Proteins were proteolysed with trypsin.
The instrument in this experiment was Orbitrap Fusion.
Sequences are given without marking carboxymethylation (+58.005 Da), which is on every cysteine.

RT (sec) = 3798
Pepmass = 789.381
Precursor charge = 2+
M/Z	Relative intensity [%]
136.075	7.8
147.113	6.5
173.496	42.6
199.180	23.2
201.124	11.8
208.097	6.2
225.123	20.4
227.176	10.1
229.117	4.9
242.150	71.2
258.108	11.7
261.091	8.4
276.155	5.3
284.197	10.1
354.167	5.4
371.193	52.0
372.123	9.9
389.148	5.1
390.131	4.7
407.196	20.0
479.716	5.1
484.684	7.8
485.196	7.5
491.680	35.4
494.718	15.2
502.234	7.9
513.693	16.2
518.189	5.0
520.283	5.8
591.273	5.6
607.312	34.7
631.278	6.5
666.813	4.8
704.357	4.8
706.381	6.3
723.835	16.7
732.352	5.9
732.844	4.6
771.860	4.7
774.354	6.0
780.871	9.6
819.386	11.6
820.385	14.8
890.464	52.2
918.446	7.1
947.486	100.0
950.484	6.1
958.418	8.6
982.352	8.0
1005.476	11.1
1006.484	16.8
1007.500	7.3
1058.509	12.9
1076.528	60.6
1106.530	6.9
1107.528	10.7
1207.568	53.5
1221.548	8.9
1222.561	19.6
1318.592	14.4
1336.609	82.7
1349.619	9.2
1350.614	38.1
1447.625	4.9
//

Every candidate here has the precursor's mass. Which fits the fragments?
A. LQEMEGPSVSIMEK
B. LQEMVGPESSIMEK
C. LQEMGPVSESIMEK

A, which is LQEMEGPSVSIMEK.

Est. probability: 99%
Marked peaks: 147.113 -> y1; 276.155 -> y2; 407.196 -> y3; 520.283 -> y4; 607.312 -> y5; 706.381 -> y6; 890.464 -> y8; 947.486 -> y9; 1076.528 -> y10; 1207.568 -> y11; 1336.609 -> y12; 732.844 -> y13++; 242.150 -> b2; 371.193 -> b3; 502.234 -> b4; 631.278 -> b5; 1058.509 -> y10-H2O; 1318.592 -> y12-H2O; 723.835 -> y13-H2O++; 225.123 -> b2-NH3; 354.167 -> b3-NH3; 780.871 -> p-NH3++; 201.124 -> SI internal; 258.108 -> QE internal; 261.091 -> EM internal; 372.123 -> EME-H2O internal; 389.148 -> QEM internal; 390.131 -> EME internal; 518.189 -> QEME internal
Likely co-fragmented peptide: ILGADTSVDLEETGR, 2+, precursor 788.40. Ions: 227.176 -> b2; 284.197 -> b3; 591.273 -> y5; 704.357 -> y6; 819.386 -> y7; 1106.530 -> y10; 1349.619 -> y13